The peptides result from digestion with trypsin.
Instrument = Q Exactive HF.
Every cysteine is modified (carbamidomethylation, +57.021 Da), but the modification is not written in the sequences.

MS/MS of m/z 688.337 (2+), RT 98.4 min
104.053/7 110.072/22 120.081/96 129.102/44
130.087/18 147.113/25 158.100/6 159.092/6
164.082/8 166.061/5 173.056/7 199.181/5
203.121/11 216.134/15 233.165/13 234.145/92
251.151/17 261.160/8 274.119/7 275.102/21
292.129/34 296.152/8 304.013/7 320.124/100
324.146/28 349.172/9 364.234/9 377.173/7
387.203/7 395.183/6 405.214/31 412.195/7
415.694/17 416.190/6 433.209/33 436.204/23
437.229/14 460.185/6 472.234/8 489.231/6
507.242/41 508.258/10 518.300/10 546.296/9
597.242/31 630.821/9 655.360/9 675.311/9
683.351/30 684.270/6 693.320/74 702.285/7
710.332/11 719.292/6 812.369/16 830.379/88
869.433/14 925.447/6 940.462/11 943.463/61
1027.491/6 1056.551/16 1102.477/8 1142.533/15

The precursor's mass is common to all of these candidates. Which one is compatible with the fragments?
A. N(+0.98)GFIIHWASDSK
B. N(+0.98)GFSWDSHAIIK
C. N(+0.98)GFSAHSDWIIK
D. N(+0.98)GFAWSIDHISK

Candidate A. b and y ions matched: 21 for A, 5 for B, 6 for C and 7 for D.

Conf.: firm, 99%
Fragment assignments: 320.12 [b_3], 120.08 [imm. F], 234.15 [y_2], 830.38 [y_7], 693.32 [y_6], 943.46 [y_8], 129.10 [y_1-H2O], 507.24 [y_5], 292.13 [a_3], 433.21 [b_4], 405.21 [a_4], 683.35 [b_6], 324.15 [int. HW], 147.11 [y_1], 436.20 [y_4], 110.07 [imm. H], 130.09 [y_1-NH3], 251.15 [int. IH], 415.69 [y_7++], 812.37 [y_7-H2O], 1056.55 [y_9], 216.13 [y_2-H2O], 1142.53 [b_10], 869.43 [b_7], 437.23 [int. IHW], 233.17 [int. FI-CO], 940.46 [b_8], 518.30 [a_5], 546.30 [b_5], 675.31 [y_6-H2O], 630.82 [y_11++], 349.17 [y_3], 364.23 [int. IIH], 655.36 [a_6], 472.23 [y_8++], 261.16 [int. FI], 296.15 [int. HW-CO], 173.06 [b_2], 395.18 [int. HWA], 460.19 [int. WASD], 489.23 [y_5-H2O], 159.09 [imm. W], 1027.49 [b_9], 925.45 [y_8-H2O]